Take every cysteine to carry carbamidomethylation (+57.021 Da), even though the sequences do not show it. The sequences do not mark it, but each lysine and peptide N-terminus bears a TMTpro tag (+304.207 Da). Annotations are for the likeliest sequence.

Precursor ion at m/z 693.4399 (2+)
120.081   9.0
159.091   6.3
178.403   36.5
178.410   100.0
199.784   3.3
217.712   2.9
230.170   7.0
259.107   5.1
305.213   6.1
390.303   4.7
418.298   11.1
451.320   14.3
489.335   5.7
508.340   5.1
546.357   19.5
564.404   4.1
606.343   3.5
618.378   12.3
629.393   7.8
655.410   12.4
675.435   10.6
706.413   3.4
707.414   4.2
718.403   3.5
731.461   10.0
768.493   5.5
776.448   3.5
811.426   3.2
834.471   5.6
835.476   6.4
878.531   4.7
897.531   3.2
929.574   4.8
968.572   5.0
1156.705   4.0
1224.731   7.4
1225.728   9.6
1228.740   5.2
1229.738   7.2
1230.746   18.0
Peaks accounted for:
ion	m/z
y1	451.320
y2	508.340
y3	655.410
y4	768.493
y5	897.531
y6	968.572
b1	418.298
b2	489.335
b3	618.378
b4	731.461
b5	878.531
a1	390.303
imm. F	120.081
intact tag	305.213
Best match: LAEIFGK
Match confidence: 50%
Other contenders: LAEFIGK (25%)
The order of two neighbouring residues is in doubt.

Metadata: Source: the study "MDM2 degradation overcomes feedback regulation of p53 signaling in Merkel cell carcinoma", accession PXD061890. The sample was prepared from Homo sapiens. Proteins were proteolysed with trypsin. Which instrument and fragmentation? Orbitrap Fusion Lumos and HCD.